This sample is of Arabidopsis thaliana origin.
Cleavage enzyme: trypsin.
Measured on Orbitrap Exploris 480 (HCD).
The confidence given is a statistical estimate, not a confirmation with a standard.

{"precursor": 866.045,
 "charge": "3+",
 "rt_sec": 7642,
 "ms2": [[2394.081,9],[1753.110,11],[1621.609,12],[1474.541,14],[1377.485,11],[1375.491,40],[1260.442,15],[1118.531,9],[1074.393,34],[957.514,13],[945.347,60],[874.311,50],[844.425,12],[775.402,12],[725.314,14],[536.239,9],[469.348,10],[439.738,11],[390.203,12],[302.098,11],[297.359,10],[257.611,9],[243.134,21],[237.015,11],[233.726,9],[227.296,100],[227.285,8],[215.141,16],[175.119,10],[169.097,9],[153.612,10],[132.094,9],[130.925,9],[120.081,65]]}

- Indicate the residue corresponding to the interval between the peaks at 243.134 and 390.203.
  It works out to 147.069, which fits phenylalanine (F) (residue mass 147.068).

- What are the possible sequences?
  * ELFLSNASLFVDDAEAC[Methylthio]EEYER (0.99)

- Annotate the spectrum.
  {"immonium F": 120.081, "y1": 175.119, "a2": 215.141, "b2": 243.134, "DDA internal": 302.098, "b3": 390.203, "y5": 725.314, "b7": 775.402, "b8-H2O": 844.425, "y6": 874.311, "y7": 945.347, "b9-H2O": 957.514, "y8": 1074.393, "y10": 1260.442, "y11": 1375.491, "y12": 1474.541, "y13": 1621.609}

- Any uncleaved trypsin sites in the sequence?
  It has none.

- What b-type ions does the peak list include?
  b2, b3 and b7.

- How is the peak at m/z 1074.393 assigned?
  m/z 1074.393 is labelled y8, which refers to the last 8 residues (EACEEYER), charge 1+.

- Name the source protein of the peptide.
  Zinc finger CCCH domain-containing protein 21 (At2g20280, Q9SK74), residues 274 to 295; it is shared, with other genes numbering 2.